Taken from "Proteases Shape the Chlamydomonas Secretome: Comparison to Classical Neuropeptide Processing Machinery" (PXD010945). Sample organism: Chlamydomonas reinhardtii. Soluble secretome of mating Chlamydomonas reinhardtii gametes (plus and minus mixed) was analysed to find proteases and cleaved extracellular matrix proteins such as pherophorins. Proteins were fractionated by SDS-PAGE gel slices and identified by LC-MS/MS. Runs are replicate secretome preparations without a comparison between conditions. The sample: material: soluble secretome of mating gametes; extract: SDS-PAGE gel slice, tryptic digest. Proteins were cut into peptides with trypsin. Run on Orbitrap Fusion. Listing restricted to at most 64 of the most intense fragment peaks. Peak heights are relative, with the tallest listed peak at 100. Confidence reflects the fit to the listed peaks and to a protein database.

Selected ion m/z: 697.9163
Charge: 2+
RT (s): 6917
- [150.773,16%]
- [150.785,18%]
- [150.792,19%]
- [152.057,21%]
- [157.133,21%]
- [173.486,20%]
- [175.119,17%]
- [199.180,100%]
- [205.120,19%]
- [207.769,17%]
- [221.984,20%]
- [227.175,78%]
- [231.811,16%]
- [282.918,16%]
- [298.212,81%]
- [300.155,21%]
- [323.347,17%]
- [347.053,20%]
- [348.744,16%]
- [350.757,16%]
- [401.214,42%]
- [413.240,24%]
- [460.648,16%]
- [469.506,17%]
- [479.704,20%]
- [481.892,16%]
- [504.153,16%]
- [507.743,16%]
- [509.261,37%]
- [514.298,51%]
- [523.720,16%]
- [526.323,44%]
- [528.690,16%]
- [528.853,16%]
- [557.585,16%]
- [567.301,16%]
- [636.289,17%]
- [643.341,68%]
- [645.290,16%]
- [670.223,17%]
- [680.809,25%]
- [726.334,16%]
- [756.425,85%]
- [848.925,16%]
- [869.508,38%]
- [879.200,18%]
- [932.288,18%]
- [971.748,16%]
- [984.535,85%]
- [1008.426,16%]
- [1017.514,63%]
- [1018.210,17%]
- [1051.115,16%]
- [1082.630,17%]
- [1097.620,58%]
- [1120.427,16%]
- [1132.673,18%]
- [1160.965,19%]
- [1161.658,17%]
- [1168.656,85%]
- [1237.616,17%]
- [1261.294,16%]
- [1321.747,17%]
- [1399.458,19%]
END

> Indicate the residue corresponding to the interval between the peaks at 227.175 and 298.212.
Difference 71.037, in line with alanine (A) (residue mass 71.037).

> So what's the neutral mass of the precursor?
Using (m/z − 1.00728) × 2, the mass is 1393.818 Da.

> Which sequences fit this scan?
* LLALDIIELPER (confidence 0.99)

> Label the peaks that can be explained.
175.12,y1
401.21,y3
514.30,y4
643.34,y5
756.43,y6
869.51,y7
984.54,y8
1097.62,y9
1168.66,y10
227.18,b2
298.21,b3
526.32,b5
199.18,a2
300.16,internal ALD
413.24,internal LALD

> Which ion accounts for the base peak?
The peak at m/z 199.180 is the ion a2, which here means the first 2 residues (LL), charge 1+, minus CO.